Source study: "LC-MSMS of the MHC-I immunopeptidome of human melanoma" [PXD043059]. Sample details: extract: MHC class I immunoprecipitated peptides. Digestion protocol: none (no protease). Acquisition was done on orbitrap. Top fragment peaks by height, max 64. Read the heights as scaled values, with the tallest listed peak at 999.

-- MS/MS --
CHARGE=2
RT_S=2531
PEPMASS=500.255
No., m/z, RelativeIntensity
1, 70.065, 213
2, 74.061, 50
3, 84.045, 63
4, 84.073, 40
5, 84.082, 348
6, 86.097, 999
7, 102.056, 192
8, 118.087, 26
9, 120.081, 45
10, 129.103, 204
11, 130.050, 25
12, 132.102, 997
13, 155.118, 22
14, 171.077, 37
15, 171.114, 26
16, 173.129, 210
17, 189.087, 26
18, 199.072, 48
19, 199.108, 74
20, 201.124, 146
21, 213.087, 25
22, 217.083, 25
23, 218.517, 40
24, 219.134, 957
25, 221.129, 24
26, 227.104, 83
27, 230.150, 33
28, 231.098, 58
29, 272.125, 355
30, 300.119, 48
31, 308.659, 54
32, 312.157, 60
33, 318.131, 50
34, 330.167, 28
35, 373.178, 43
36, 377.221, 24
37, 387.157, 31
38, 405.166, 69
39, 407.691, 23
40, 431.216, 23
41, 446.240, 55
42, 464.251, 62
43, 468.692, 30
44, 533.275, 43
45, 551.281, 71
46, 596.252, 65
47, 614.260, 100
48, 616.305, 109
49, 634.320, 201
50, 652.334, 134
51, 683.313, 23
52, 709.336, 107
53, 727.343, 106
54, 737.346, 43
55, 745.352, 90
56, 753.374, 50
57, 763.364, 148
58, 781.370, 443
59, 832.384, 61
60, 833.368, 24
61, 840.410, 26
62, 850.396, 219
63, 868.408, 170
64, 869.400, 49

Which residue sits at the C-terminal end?
L/I = leucine or isoleucine.

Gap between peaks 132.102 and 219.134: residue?
The peaks are 87.032 apart, matching serine (S) with residue mass 87.032.

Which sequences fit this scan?
KTFSSTESL, probability 99%

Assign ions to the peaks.
74.061: T immonium; 84.045: E-H2O immonium; 84.082: K-NH3 immonium; 86.097: L/I immonium; 102.056: E immonium; 120.081: F immonium; 132.102: y1; 171.077: internal ST-H2O; 189.087: internal ST; 199.072: internal ES-H2O; 201.124: y2-H2O; 213.087: internal TE-H2O; 217.083: internal ES; 219.134: y2; 230.150: b2; 231.098: internal TE; 300.119: internal STE-H2O; 318.131: internal STE; 330.167: y3-H2O; 377.221: b3; 431.216: y4-H2O; 446.240: b4-H2O; 464.251: b4; 533.275: b5-H2O; 551.281: b5; 634.320: b6-H2O; 652.334: b6; 753.374: a7; 763.364: b7-H2O; 781.370: b7; 840.410: a8; 850.396: b8-H2O; 868.408: b8

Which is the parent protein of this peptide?
Golgin subfamily A member 2 (GOLGA2, Q08379), residues 119 to 127.

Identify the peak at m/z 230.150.
The peak at m/z 230.150 belongs to b2, i.e. the first 2 residues (KT), charge 1+.

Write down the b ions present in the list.
b2, b3, b4, b5, b6, b7 and b8.